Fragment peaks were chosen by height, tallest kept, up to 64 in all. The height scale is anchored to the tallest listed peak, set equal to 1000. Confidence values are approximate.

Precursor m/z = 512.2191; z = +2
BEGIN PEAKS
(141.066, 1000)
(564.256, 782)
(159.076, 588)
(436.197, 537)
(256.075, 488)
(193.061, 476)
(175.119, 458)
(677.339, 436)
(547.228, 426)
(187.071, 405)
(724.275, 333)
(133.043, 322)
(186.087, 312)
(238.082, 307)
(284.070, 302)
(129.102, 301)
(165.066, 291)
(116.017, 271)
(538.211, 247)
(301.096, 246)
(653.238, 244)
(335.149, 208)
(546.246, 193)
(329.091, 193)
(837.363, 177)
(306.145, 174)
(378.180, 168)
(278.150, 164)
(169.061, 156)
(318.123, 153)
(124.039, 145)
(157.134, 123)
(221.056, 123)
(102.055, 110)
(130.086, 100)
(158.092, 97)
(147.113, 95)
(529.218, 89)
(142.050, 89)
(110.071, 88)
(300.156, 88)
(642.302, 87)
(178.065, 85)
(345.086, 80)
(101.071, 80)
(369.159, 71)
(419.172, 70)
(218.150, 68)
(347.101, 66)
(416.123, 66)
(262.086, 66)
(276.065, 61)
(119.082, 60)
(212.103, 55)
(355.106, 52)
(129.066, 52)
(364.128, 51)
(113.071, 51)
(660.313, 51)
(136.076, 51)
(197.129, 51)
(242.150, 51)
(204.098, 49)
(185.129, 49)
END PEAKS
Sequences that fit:
1. GELADC(+57.02)C(+57.02)AK, strong
Calculated monoisotopic mass: 1022.4161 Da; From protein: Albumin (Alb, P02770); Location: 109-117; Organism: Rattus norvegicus; Stretches of unproven order: G1-E2
Assigned peaks: 102.055 immonium E | 129.102 y1-18 | 130.086 y1-17 | 133.043 immonium C(cam) | 147.113 y1 | 159.076 a2 | 169.061 b2-18 | 187.071 b2 | 218.150 y2 | 300.156 b3 | 347.101 internal ADC(+57.02) | 378.180 y3 | 538.211 y4 | 653.238 y5 | 724.275 y6 | 837.363 y7

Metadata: The biological source of the sample is Rattus norvegicus. Digestion protease: trypsin.